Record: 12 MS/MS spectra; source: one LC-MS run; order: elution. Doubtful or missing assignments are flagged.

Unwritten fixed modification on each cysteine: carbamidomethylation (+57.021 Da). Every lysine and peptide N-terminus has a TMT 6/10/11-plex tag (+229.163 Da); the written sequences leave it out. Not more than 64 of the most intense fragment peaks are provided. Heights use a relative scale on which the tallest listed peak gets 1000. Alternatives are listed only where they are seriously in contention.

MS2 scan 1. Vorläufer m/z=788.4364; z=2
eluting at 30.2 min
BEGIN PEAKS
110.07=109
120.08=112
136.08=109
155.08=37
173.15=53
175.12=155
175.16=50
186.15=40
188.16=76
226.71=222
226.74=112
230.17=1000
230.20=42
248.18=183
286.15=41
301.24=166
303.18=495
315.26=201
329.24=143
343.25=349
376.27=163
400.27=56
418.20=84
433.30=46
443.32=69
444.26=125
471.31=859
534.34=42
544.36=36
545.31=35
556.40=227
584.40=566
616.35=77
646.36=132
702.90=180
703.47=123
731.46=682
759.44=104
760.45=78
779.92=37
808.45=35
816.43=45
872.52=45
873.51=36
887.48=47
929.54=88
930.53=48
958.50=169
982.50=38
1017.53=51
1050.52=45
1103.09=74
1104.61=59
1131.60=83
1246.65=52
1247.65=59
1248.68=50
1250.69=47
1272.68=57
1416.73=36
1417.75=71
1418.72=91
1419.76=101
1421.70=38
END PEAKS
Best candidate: VDTTILGLDDQR at M+1 (prob. 0.90)
Calculated mass: 1573.8514 Da | Explained intensity: 32% | Precursor neutral mass: 1574.858 Da (M+1 peak)
Ion assignments:
ion	m/z
y1	175.12
cleaved tag	230.17
y2-17	286.15
a1	301.24
y2	303.18
b1	329.24
y3	418.20
b2	444.26
b3	545.31
b4	646.36
b5	759.44
b5 M+1	760.45
y7	816.43
b6	872.52
b7	929.54
y10	1131.60
b10	1272.68

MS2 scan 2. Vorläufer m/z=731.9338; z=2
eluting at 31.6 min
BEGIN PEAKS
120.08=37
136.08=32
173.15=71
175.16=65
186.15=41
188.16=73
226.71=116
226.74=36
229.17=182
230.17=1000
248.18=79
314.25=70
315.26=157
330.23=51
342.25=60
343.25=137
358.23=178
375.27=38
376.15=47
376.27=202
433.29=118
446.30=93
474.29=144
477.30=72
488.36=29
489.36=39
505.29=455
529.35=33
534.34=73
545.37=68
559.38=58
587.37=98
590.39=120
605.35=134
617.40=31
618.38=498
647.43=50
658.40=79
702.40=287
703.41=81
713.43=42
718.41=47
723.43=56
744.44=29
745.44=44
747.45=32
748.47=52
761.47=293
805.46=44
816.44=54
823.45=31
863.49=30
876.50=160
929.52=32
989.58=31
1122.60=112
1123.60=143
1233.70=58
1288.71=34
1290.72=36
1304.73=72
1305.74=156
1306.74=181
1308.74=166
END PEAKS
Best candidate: FLDISPQGK (prob. 0.90)
Calculated mass: 1461.8597 Da | Precursor error: -4.6 ppm | Explained intensity: 24% | Precursor neutral mass: 1461.853 Da | Cleavage: one end was not made by the enzyme
Ion assignments:
ion	m/z
immonium F	120.08
cleaved tag	230.17
y1	376.27
y2	433.29
b3	605.35
y4	658.40
precursor-17^2	723.43
y5	745.44
b5	805.46
Probably co-isolated: LMLNDAISK (2+), giving b2 474.29, b3 587.37, y4 647.43, b5 816.44, y6 876.50, y7 989.58

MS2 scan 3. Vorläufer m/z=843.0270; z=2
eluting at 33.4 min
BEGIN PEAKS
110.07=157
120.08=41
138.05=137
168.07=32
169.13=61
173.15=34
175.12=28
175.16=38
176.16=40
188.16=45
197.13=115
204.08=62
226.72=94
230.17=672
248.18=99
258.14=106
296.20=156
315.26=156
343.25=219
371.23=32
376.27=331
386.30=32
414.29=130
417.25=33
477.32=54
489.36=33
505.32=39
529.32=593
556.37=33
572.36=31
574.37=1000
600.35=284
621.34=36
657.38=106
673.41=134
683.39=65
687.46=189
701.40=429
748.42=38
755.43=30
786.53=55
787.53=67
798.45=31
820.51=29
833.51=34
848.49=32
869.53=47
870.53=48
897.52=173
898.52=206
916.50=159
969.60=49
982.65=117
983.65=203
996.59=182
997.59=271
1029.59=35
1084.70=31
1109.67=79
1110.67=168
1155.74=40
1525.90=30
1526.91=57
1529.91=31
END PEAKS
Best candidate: LADATPVVIPTK at M+2 (prob. 0.99)
Calculated mass: 1682.0384 Da | Explained intensity: 78% | Precursor neutral mass: 1684.039 Da (M+2 peak)
Ion assignments:
ion	m/z
int PV-28	169.13
int PV	197.13
cleaved tag	230.17
int PVV	296.20
a1	315.26
b1	343.25
y1	376.27
a2	386.30
b2	414.29
y2	477.32
b3	529.32
y3-18	556.37
a4	572.36
y3	574.37
b4	600.35
a5	673.41
b5-18	683.39
y4	687.46
b5	701.40
y5	786.53
y5 M+1	787.53
b6	798.45
precursor-17^2	833.51
a7	869.53
a7 M+1	870.53
b7	897.52
b7 M+1	898.52
y7	982.65
y7 M+1	983.65
b8	996.59
b8 M+1	997.59
b9	1109.67
b9 M+1	1110.67

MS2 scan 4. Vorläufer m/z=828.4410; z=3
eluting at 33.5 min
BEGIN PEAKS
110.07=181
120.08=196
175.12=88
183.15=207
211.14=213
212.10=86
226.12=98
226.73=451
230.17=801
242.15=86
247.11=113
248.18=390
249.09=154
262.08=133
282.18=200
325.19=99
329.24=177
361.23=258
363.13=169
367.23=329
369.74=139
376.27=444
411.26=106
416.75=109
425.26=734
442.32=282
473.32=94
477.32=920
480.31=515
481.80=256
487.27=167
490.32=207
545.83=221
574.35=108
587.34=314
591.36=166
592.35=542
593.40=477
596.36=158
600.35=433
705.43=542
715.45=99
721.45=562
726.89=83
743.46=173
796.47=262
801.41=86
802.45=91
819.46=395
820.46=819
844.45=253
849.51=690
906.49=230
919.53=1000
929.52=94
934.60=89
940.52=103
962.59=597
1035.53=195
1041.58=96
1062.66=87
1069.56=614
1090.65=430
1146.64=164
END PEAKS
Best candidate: unknown
Precursor neutral mass: 2482.301 Da

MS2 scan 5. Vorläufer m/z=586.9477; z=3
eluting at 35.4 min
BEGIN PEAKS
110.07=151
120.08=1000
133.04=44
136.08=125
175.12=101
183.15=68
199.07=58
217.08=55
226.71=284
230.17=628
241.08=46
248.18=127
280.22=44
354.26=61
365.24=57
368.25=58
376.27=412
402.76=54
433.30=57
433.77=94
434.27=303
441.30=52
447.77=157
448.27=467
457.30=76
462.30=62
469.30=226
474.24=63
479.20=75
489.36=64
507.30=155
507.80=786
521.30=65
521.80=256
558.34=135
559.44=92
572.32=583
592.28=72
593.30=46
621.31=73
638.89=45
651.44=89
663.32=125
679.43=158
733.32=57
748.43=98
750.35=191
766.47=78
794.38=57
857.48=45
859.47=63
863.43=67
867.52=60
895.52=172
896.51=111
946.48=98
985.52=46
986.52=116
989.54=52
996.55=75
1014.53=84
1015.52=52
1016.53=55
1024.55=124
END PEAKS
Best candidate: DEFELTMALSGCR at M+1 (prob. 0.95)
Calculated mass: 1756.8327 Da | Explained intensity: 28% | Precursor neutral mass: 1757.821 Da (M+1 peak)
Ion assignments:
ion	m/z
immonium F	120.08
immonium C(cam)	133.04
y1	175.12
cleaved tag	230.17
b2	474.24
y4	479.20
y5	592.28
y5 M+1	593.30
b3	621.31
y6	663.32
b4	750.35
y7	794.38
b5	863.43
b6-18	946.48

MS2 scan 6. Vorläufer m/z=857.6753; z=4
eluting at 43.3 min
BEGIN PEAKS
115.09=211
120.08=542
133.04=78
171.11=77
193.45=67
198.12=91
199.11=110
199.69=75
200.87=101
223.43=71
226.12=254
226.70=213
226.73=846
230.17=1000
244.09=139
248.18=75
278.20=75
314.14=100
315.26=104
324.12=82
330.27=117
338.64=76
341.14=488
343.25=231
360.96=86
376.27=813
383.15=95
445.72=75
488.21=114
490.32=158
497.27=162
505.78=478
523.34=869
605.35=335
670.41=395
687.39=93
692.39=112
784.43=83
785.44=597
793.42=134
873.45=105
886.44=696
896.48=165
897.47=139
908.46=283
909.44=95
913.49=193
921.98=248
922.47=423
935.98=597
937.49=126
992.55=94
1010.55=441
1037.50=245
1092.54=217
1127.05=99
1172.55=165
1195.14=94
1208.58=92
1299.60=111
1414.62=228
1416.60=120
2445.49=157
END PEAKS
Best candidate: IFDSTDEFDDKVPTDCAPQDFFK at M+3 (prob. 0.99)
Calculated mass: 3423.6789 Da | Explained intensity: 74% | Precursor neutral mass: 3426.672 Da (M+3 peak)
Ion assignments:
ion	m/z
immonium F	120.08
immonium C(cam)	133.04
int PT-28	171.11
int PQ-28	198.12
int PT	199.11
int PQ	226.12
cleaved tag	230.17
int QD	244.09
int PTD	314.14
a1	315.26
int PQD	341.14
b1	343.25
y1	376.27
int PQDF	488.21
b2	490.32
y6-17^2	497.27
y6^2	505.78
y2	523.34
b3	605.35
y3	670.41
int DDKV	687.39
b4	692.39
y4	785.44
b5	793.42
b11^2	886.44
y5-17	896.48
y5-17 M+1	897.47
b6	908.46
y5	913.49
b12^2	935.98
y6-18	992.55
y6	1010.55
b7	1037.50
b15^2	1092.54
b16^2	1172.55
b9	1299.60
b10	1414.62

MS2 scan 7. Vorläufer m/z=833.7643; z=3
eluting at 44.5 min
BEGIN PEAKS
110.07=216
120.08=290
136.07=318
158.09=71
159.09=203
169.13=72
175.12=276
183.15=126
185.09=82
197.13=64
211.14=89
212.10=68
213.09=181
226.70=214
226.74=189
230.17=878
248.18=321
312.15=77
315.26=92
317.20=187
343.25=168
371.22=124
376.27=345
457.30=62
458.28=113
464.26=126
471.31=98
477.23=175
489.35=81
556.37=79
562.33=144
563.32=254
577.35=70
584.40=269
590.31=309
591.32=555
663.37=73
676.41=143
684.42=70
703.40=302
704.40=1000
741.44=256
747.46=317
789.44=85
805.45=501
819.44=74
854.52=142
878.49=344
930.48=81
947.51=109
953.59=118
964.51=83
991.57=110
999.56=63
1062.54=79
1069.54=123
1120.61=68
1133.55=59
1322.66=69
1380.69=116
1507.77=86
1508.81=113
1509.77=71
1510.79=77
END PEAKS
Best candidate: LQLYMLENTTDQNQLFAAR at M+1 (prob. 0.95)
Calculated mass: 2497.2838 Da | Explained intensity: 35% | Precursor neutral mass: 2498.271 Da (M+1 peak)
Ion assignments:
ion	m/z
immonium F	120.08
immonium Y	136.07
y1-17	158.09
y1	175.12
cleaved tag	230.17
a1	315.26
y3	317.20
b1	343.25
y4	464.26
b2	471.31
y5	577.35
b3	584.40
b4	747.46
y7	819.44
b5	878.49
y8-17	930.48
y8	947.51
b6	991.57
y9	1062.54
y18-18^2	1069.54
b7	1120.61

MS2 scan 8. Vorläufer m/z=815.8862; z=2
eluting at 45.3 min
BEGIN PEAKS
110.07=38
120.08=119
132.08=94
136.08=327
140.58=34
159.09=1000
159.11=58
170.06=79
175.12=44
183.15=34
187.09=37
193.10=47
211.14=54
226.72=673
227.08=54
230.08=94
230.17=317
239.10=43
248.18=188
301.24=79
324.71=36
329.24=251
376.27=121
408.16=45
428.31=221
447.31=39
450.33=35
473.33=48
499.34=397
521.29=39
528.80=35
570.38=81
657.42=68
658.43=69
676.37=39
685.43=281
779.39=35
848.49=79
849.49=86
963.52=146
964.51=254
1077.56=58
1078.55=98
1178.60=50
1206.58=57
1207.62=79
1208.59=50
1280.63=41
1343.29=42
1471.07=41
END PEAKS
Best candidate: VVAWYDNEWGY (prob. 0.99)
Calculated mass: 1629.7666 Da | Precursor error: -5.4 ppm | Explained intensity: 56% | Precursor neutral mass: 1629.758 Da | Cleavage: one end was not made by the enzyme
Ion assignments:
ion	m/z
immonium Y	136.08
immonium W	159.09
int DN	230.08
cleaved tag	230.17
y2	239.10
a1	301.24
b1	329.24
b2	428.31
b3	499.34
a4	657.42
b4	685.43
b5	848.49
b5 M+1	849.49
b6	963.52
b7	1077.56
a8	1178.60
b8	1206.58

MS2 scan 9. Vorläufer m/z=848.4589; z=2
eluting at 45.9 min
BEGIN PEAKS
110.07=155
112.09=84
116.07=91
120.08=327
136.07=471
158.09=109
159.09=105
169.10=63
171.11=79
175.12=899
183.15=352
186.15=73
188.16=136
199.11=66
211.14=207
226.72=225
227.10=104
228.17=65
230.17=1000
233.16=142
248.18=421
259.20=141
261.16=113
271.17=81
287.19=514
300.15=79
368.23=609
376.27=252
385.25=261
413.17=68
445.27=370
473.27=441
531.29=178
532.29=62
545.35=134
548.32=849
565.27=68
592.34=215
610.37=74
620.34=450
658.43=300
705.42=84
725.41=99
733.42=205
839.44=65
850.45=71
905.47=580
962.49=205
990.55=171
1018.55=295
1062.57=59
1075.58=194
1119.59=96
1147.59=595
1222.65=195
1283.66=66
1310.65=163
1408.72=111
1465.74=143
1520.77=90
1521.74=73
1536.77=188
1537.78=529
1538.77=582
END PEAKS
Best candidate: GWFLDGIEYPIR at M+1 (prob. 0.99)
Calculated mass: 1693.9031 Da | Explained intensity: 73% | Precursor neutral mass: 1694.903 Da (M+1 peak)
Ion assignments:
ion	m/z
immonium R-17	112.09
immonium F	120.08
immonium Y	136.07
y1-17	158.09
immonium W	159.09
int GI	171.11
y1	175.12
int PI-28	183.15
int PI	211.14
cleaved tag	230.17
int FL-28	233.16
a1	259.20
int FL	261.16
y2-17	271.17
b1	287.19
int GIE	300.15
y3-17	368.23
y3	385.25
a2	445.27
b2	473.27
y4-17	531.29
y4-17 M+1	532.29
y4	548.32
a3	592.34
b3	620.34
a4	705.42
b4	733.42
precursor-17^2	839.44
b6	905.47
y8	962.49
a7	990.55
b7	1018.55
y9	1075.58
a8	1119.59
b8	1147.59
y10	1222.65
b9	1310.65
y11	1408.72

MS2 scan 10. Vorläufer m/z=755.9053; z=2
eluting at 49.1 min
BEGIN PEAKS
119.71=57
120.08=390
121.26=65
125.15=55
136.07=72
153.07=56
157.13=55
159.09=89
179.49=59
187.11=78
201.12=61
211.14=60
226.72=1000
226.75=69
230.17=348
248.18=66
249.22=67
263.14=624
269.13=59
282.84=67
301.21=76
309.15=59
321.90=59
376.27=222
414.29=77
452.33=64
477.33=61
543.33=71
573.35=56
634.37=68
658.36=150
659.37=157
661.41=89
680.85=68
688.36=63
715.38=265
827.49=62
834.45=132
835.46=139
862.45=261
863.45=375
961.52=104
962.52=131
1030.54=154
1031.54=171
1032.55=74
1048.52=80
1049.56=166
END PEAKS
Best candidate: ALEDGFVSVTPF (prob. 0.90)
Calculated mass: 1509.7918 Da | Precursor error: +2.8 ppm | Explained intensity: 44% | Precursor neutral mass: 1509.796 Da | Cleavage: one end was not made by the enzyme
Ion assignments:
ion	m/z
immonium F	120.08
cleaved tag	230.17
y2	263.14
b1	301.21
b2	414.29
b3	543.33
b4	658.36
b5	715.38
a6	834.45
a6 M+1	835.46
b6	862.45
b7	961.52
b8-18	1030.54
b8-18 M+1	1031.54
b8-18 M+2	1032.55

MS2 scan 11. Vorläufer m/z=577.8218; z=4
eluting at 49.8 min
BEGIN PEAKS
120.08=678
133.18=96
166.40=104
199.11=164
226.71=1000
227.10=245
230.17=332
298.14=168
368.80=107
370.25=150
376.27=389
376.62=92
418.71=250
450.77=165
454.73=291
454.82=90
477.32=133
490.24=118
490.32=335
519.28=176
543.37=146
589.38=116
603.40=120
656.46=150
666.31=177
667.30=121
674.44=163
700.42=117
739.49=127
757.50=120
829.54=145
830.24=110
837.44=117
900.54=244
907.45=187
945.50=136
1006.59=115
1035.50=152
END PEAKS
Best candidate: W[Dioxidation]AM[Oxidation]LGAAGFIIPEALNK (prob. 0.90)
Calculated mass: 2307.2703 Da | Precursor error: -5.3 ppm | Explained intensity: 43% | Precursor neutral mass: 2307.258 Da
Ion assignments:
ion	m/z
immonium F	120.08
cleaved tag	230.17
int PEA	298.14
y1	376.27
y6^2	450.77
y2	490.32
b2	519.28
y3	603.40
b3	666.31
y4	674.44
y6	900.54
b6	907.45
b8	1035.50

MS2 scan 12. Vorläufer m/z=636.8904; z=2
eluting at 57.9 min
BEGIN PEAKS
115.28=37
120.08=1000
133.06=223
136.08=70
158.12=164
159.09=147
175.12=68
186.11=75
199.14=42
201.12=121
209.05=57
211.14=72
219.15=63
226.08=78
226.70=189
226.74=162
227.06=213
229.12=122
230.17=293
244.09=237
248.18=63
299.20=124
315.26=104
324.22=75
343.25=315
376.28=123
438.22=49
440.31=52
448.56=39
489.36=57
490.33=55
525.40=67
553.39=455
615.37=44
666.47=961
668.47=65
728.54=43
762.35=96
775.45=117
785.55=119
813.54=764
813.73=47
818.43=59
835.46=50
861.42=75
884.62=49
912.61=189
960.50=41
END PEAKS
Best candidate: LPIIFVVEN (prob. 0.99)
Calculated mass: 1271.7692 Da | Precursor error: -2.3 ppm | Explained intensity: 68% | Precursor neutral mass: 1271.766 Da | Cleavage: one end was not made by the enzyme
Ion assignments:
ion	m/z
immonium F	120.08
y1	133.06
int VV	199.14
int VE-28	201.12
int PI	211.14
int VE	229.12
cleaved tag	230.17
y2-18	244.09
a1	315.26
int PII	324.22
b1	343.25
b2	440.31
a3	525.40
b3	553.39
b4	666.47
a5	785.55
b5	813.54
a6	884.62
b6	912.61

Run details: The sample was taken from Arabidopsis thaliana. Protein digestion was performed with trypsin. Which instrument and fragmentation? Q Exactive and HCD.